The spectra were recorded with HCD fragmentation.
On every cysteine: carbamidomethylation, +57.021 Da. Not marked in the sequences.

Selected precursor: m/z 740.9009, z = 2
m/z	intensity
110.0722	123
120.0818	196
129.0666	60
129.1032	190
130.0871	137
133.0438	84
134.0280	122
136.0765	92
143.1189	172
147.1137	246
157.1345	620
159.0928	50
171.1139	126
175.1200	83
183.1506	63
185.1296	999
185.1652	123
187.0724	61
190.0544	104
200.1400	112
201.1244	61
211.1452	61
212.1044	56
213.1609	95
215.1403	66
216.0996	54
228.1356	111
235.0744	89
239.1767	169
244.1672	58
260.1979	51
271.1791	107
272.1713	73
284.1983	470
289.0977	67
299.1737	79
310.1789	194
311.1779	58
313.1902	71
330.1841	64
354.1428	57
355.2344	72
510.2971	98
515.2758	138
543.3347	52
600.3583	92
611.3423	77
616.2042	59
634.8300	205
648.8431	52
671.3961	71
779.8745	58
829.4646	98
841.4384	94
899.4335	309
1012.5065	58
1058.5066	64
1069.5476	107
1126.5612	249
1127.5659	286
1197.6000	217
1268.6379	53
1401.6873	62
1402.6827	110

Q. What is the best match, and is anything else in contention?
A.
1) ALVAGGICQTSIYK: 99%

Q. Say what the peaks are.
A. 185.1296 (b2) | 157.1345 (a2) | 284.1983 (b3) | 899.4335 (y7) | 1127.5659 (y10 iso1) | 1126.5612 (y10) | 147.1137 (y1) | 1197.6000 (y11) | 310.1789 (y2) | 129.1032 (y1-H2O) | 143.1189 (int. VA-CO) | 130.0871 (y1-NH3) | 171.1139 (int. VA) | 185.1652 (int. LV-CO) | 228.1356 (int. VAG) | 1069.5476 (y9) | 510.2971 (y4) | 213.1609 (int. LV) | 136.0765 (Imm-Y) | 133.0438 (Imm-C(cam)) | 299.1737 (int. AGGI) | 611.3423 (y5) | 355.2344 (b4) | 289.0977 (int. CQ) | 201.1244 (int. SI) | 129.0666 (int. AG) | 648.8431 (y12++)

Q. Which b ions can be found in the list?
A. b2, b3 and b4.

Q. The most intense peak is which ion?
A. The peak at m/z 185.1296 comes from b2, that is, the first 2 residues (AL), charge 1+.